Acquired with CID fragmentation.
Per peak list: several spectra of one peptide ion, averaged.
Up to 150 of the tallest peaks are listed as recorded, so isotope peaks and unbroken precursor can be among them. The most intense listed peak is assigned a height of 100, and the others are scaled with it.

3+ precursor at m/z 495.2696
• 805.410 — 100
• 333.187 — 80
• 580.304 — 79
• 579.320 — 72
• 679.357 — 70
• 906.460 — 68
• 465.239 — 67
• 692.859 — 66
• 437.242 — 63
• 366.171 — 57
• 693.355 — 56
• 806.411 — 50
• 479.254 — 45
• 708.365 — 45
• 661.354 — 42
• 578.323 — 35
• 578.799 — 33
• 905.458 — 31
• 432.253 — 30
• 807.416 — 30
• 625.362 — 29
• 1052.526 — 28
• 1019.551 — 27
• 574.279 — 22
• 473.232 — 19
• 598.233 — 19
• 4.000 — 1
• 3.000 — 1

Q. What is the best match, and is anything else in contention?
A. VDLHITPEFVWK, 99%

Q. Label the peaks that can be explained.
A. 333.187 is y2, 366.171 is internal DLH, 432.253 is y3, 437.242 is a4, 465.239 is b4, 473.232 is internal PEFV, 479.254 is internal DLHI, 578.323 is b5, 578.799 is y9^2+, 579.320 is y4, 661.354 is b6-H2O, 679.357 is b6, 692.859 is y11^2+, 693.355 is y11^2+ isotope, 708.365 is y5, 805.410 is y6, 806.411 is y6 isotope, 807.416 is y6 2nd isotope, 905.458 is b8, 906.460 is y7, 1019.551 is y8, 1052.526 is b9